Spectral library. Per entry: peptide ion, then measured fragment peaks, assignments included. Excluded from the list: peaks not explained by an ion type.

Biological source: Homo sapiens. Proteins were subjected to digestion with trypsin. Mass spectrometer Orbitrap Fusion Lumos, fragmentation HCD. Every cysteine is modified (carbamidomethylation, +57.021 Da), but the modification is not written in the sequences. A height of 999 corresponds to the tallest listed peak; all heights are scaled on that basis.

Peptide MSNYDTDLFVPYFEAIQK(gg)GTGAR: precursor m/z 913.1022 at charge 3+
[1551.788, 999] <y13+> / [776.401, 524] <y13++> / [831.445, 260] <y7+> / [1291.686, 187] <y11+> /
[944.533, 181] <y8+> / [461.246, 167] <y5+> / [825.937, 165] <y14++> / [1015.564, 163] <y9+> /
[333.122, 142] <b3+> / [703.382, 131] <y6+> / [1454.716, 121] <y12+> / [261.122, 116] <internal PY> /
[608.274, 108] <internal PYFEA> / [303.179, 100] <y3+> / [348.157, 80] <internal FEA> / [233.128, 75] <internal PY-CO>
Probability correct: 99%